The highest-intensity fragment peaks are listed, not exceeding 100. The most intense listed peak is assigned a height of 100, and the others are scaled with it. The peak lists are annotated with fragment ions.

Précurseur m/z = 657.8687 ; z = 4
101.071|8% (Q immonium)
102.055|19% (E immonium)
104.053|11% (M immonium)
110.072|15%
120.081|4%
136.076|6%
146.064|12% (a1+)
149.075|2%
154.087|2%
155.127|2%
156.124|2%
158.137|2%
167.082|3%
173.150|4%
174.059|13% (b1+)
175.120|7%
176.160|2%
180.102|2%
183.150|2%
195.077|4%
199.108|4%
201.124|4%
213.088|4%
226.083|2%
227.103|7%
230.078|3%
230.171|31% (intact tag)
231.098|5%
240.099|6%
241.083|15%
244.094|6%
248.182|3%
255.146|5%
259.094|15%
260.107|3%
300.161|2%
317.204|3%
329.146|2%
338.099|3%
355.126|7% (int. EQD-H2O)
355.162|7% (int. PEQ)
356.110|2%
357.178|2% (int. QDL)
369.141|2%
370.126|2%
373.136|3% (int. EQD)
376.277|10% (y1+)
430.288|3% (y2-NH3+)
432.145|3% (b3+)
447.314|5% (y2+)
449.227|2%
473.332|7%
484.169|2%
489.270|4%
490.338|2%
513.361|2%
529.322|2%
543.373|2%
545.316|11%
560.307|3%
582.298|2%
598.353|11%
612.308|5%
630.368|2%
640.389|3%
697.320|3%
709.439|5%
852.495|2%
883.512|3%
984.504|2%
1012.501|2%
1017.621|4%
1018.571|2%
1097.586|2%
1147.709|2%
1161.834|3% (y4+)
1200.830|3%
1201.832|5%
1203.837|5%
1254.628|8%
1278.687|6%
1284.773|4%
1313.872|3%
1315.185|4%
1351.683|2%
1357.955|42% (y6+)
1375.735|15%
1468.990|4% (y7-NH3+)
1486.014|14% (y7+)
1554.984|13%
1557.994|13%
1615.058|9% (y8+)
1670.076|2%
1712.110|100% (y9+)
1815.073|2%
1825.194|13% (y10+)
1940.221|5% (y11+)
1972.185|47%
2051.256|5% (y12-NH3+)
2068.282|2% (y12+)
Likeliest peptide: [+42.0106]-MEEEQDLPEQPVK[+229.1629]K[+229.1629]AK[+229.1629] (prob. 0.99)
Chemical formula: C107[13C]12H197N24[15N]3O36S | Mass error: +0.3 ppm | Explained intensity: 47% | Backbone bonds with an ion: 12 of 15 | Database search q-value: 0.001 | Species: Homo sapiens | Precursor neutral mass: 2627.446 Da

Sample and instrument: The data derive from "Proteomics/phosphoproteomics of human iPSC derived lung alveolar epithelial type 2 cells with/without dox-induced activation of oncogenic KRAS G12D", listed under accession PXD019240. The sample derives from Homo sapiens. The sample: strain: iPSC line with NKX2-1 GFP and SFTPC tdTomato reporters; material: iPSC-derived alveolar epithelial type 2 cells; genotype: doxycycline-inducible KRAS G12D in AAVS1; extract: whole proteome; tmt mix: doxycycline vs vehicle. Proteins were subjected to digestion with trypsin. Instrument = Q Exactive HF-X. Note that fragments of known charge are reported as if singly charged.